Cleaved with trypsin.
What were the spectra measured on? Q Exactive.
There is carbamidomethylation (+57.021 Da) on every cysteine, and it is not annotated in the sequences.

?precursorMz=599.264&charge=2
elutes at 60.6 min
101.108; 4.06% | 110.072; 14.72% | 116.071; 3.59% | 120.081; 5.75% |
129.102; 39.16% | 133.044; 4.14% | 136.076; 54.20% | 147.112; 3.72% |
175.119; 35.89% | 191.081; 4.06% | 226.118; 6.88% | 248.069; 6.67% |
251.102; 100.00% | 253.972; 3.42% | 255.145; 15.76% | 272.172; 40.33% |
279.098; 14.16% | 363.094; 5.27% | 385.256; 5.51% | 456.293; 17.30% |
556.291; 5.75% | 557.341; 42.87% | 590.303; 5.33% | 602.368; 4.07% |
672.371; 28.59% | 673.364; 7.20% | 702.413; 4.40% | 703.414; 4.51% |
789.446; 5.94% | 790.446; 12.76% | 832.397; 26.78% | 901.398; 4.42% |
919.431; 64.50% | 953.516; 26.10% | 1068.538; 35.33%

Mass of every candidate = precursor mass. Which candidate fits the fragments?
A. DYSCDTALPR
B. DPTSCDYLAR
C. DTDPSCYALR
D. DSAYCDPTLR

The answer is A.

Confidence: very high
Peak labels:
ion	m/z
immonium C(cam)	133.04
immonium Y	136.08
y1	175.12
int SC	248.07
a2	251.10
y2-NH3	255.15
y2	272.17
b2	279.10
y3	385.26
y4	456.29
y5	557.34
y6	672.37
y7	832.40
y8	919.43